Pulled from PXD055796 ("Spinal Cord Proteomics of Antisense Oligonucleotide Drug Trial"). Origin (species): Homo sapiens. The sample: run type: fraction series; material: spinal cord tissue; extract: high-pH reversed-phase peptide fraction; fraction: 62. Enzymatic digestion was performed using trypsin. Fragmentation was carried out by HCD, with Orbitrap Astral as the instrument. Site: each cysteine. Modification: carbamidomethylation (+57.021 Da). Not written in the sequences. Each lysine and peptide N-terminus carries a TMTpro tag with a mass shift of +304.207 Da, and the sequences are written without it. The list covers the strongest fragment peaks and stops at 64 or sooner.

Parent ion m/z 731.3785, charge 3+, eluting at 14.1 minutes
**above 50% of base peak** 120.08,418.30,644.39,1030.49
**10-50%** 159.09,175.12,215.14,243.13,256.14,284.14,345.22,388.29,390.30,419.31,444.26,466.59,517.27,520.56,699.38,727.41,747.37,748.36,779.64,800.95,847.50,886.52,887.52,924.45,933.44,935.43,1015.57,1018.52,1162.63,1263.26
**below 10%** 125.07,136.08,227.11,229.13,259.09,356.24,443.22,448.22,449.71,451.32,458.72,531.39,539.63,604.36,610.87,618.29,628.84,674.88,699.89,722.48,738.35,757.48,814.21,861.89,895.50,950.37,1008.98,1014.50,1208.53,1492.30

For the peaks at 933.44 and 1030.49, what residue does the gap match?
With a residue mass of 97.05, proline (P) matches the gap of 97.05.

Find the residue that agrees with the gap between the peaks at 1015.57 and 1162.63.
The interval measures 147.06 and matches phenylalanine (F), residue mass 147.07.

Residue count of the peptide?
A total of 16 residues.

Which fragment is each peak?
imm. F = 120.08, imm. W = 159.09, y(1) = 175.12, y(2)-NH3 = 229.13, internal PW-CO = 256.14, internal EE = 259.09, internal PW = 284.14, y(3) = 345.22, a(1) = 390.30, b(1) = 418.30, y(4)-NH3 = 443.22, y(8)-NH3(2+) = 458.72, y(5) = 517.27, b(3) = 644.39, y(7) = 747.37, b(4) = 757.48, b(5) = 886.52, y(8) = 933.44, b(6) = 1015.57, y(9) = 1030.49, b(7) = 1162.63

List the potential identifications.
LPELEEFPWTEGDVAR
Confidence: high